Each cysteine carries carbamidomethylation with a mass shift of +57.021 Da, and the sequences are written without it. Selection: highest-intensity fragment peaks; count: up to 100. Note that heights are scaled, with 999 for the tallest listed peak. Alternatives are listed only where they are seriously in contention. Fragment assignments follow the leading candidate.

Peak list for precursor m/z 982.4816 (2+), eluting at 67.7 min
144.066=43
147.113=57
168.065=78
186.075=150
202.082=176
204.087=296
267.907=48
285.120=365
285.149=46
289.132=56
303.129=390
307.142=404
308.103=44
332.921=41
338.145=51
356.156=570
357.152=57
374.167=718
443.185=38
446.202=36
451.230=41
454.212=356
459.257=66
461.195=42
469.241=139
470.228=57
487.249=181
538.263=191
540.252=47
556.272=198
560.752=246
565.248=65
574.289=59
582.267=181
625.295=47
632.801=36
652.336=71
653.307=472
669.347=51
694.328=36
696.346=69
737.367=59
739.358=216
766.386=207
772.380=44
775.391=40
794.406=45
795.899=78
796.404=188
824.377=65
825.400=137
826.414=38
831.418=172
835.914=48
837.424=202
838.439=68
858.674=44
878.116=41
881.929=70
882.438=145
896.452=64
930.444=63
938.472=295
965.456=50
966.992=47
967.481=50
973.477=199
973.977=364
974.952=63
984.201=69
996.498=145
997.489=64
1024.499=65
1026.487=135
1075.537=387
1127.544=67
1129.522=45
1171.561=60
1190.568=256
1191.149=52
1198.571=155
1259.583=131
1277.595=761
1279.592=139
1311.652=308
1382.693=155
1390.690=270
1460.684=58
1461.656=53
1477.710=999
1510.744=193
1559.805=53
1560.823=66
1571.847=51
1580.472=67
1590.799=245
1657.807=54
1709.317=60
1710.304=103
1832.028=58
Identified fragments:
147.113 y1 +K
307.142 y2 +C
454.212 y3 +F
582.267 y4 +Q
653.307 y5 +A
766.386 y6 +L
837.424 y7 +A
938.472 y8 +T
1075.537 y9 +H
538.263 y9²⁺
1190.568 y10 +D
1277.595 y11 +S
1390.690 y12 +I
1477.710 y13 +S
739.358 y13²⁺
1590.799 y14 +I
795.899 y14²⁺
831.418 y15²⁺ +A
881.929 y16²⁺ +T
202.082 b2 +SN
303.129 b3 +T
374.167 b4 +A
487.249 b5 +I
574.289 b6 +S
1026.487 b10
1127.544 b11 +T
1198.571 b12 +A
1311.652 b13 +L
1382.693 b14 +A
1510.744 b15 +Q
1657.807 b16 +F
289.132 y2-H2O
565.248 y4-NH3
1259.583 y11-H2O
1460.684 y13-NH3
930.444 y17-NH3²⁺
285.120 b3-H2O
356.156 b4-H2O
469.241 b5-H2O
470.228 b5-NH3
556.272 b6-H2O
669.347 b7-H2O
459.257 a5
973.477 precursor-H2O²⁺
973.977 precursor-NH3²⁺
308.103 internal FC
882.438 y16²⁺ isotope
Proposed sequence: SNTAISISDHTALAQFCK
Posterior probability: 99%
Modified residues: only the fixed ones
Molecular formula: C83H134N24O29S
Share of listed intensity explained: 74%
Cleavages seen: 16 of 17
From protein: Trifunctional purine biosynthetic protein adenosine-3 (GART, P22102)
Position in protein: 46-63
Measured neutral mass: 1962.949 Da
Stretches of unproven order: S1-N2

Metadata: Derived from Homo sapiens. Recorded for this sample: strain: NB4; material: cells; medium: RPMI-1640; method: label-free nanoLC-MS/MS, Q Exactive, Top10 HCD. MS2 fragmentation method: HCD.